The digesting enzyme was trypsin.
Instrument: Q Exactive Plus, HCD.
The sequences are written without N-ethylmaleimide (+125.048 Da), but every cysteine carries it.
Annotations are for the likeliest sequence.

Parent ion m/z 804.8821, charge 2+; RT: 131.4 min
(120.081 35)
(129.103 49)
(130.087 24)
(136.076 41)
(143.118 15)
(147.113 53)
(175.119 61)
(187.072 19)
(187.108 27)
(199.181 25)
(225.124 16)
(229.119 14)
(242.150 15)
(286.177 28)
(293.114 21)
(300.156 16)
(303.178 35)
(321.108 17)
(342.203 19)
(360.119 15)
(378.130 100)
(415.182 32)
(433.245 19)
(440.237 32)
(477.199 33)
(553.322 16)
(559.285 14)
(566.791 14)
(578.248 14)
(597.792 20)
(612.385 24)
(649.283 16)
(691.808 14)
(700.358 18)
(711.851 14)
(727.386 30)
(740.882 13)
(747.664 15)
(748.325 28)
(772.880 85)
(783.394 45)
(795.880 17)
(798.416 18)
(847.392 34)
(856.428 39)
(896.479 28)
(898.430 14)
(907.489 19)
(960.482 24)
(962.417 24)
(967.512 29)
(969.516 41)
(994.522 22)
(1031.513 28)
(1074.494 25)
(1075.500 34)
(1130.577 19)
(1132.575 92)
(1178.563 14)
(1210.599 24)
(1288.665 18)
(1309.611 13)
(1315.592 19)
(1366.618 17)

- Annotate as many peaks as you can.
  136.08 (imm(Y)), 175.12 (y1), 187.07 (b2), 300.16 (b3), 303.18 (y2), 415.18 (b4), 440.24 (y3), 553.32 (y4), 578.25 (b5), 597.79 (y9^2), 649.28 (b6), 700.36 (y5), 711.85 (y11^2), 772.88 (prec-64^2), 783.39 (y6-64), 795.88 (prec-18^2), 847.39 (y6), 896.48 (y7-64), 960.48 (y7), 967.51 (y8-64), 1031.51 (y8), 1130.58 (y9-64), 1309.61 (y10)

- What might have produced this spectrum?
  ADLDYALM[+15.9949]M[+15.9949]LHQR (near certain, 99%)

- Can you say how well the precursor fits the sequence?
  Calc. m/z 804.8791, error +3.8 ppm.

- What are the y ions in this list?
  y1, y2, y3, y4, y5, y6, y7, y8, y9, y10 and y11.

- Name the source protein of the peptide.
  Protein lava lamp (lva, Q8MSS1), residues 2587 to 2599.

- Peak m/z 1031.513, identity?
  mz=1031.513; ion=y8; description=the last 8 residues (ALMMLHQR), charge 1+